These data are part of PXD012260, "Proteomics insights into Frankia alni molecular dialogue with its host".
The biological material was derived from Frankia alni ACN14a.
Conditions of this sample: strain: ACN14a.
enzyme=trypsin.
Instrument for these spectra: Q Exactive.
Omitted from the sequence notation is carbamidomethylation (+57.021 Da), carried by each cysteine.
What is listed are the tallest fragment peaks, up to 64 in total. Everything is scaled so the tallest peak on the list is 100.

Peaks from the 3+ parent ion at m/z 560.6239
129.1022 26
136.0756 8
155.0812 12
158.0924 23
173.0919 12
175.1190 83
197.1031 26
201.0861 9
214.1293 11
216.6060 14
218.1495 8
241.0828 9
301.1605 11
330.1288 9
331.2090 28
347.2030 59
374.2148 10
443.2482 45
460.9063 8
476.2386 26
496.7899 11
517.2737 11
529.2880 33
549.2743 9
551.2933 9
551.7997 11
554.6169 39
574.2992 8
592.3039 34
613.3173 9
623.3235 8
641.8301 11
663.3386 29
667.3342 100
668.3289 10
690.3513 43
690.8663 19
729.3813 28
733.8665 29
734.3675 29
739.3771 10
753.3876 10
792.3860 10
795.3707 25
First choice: GRSPGPAGDRGPLDATR (confidence 0.99)
PTMs: none
Elemental formula: C68H114N26O24
Intensity explained: 65%
Cleavages seen: 9 of 16
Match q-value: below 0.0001
Source protein: biotin--[biotin carboxyl-carrier protein] ligase (FRAAL1213, Q0RRE5)
Organism: Frankia alni
Observed mass: 1678.850 Da
Order not shown by the fragments: G1-R2, P6-A7, G8-D9, G11-D14, A15-T16
Matched peaks:
* 155.0812 = int(PG)
* 158.0924 = y(1)-NH3
* 173.0919 = int(AT)
* 175.1190 = y(1)
* 197.1031 = b(2)-NH3
* 214.1293 = b(2)
* 301.1605 = b(3)
* 347.2030 = y(3)
* 443.2482 = y(8)++
* 476.2386 = b(10)++
* 554.6169 = p-H2O+++
* 613.3173 = y(12)++
* 623.3235 = b(7)
* 641.8301 = y(13)++
* 667.3342 = b(14)++
* 690.3513 = y(14)++
* 729.3813 = y(7)
* 733.8665 = y(15)++
* 734.3675 = y(15)++ isotope
* 795.3707 = b(9)